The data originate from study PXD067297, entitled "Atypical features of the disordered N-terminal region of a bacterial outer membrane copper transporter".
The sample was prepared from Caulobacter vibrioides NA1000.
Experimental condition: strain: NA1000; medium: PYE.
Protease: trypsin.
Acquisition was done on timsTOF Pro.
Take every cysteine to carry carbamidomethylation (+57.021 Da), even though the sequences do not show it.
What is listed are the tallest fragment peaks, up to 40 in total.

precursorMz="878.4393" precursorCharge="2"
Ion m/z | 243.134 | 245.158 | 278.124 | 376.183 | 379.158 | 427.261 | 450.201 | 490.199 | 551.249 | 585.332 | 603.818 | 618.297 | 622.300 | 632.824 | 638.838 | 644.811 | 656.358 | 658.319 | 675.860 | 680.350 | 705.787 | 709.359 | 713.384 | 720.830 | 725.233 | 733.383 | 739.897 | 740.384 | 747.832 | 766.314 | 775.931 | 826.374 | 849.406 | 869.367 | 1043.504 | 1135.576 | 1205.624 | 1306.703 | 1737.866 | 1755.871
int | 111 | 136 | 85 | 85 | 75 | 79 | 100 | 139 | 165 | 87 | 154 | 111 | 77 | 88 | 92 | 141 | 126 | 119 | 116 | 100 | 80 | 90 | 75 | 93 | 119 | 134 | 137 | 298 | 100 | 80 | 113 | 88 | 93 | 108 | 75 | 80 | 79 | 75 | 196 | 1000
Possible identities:
1. IIAETGAGQHGVATATVC	90%
Chemical formula: C73H122N22O26S | Calculated mass: 1754.8621 Da | Error: +1.1 ppm | Matched intensity: 41% | Bonds covered: 8 of 17 | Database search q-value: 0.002 | Protein: Tryptophan synthase beta chain (trpB, P12290) | Protein's organism: Caulobacter vibrioides | Precursor neutral mass: 1754.864 Da | Specificity: one end was not made by the enzyme
Interpreted peaks:
379.16,y3
427.26,b4
450.20,y4
551.25,y5
585.33,b6
656.36,b7
680.35,b15-H2O 2+
713.38,b8
720.83,y15-H2O 2+
739.90,b16 2+
1043.50,y10
1205.62,b13
1755.87,precursor